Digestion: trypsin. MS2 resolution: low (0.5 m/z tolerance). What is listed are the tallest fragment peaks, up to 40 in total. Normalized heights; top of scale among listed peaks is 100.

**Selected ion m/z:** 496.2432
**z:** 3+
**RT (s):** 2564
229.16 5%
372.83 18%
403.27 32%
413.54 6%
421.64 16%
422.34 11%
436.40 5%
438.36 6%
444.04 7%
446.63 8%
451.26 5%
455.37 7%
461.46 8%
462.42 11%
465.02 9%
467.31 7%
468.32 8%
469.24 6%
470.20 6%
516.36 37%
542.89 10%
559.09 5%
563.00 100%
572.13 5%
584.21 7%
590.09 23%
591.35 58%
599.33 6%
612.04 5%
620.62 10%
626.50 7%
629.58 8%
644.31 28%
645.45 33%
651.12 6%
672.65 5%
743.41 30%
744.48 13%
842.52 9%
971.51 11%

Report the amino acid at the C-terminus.
Arginine (R).

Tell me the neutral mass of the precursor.
1485.708 Da, calculated as (m/z − 1.00728) × 3.

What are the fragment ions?
403.27 -> y3 +NNR; 516.36 -> y4 +L; 645.45 -> y5 +E; 372.83 -> y6^2+ +V; 422.34 -> y7^2+ +V; 651.12 -> y11^2+; 644.31 -> b6; 743.41 -> b7 +V; 842.52 -> b8 +V; 421.64 -> b8^2+; 971.51 -> b9 +E; 542.89 -> b10^2+ +L

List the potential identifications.
1. ADDQDVVVELNNR (firm)

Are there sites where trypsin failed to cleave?
Count: 0.

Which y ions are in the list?
y3, y4, y5, y6, y7 and y11.

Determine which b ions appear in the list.
b6, b7, b8, b9 and b10.

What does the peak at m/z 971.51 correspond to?
The peak at m/z 971.51 comes from b9, that is, the first 9 residues (ADDQDVVVE), charge 1+.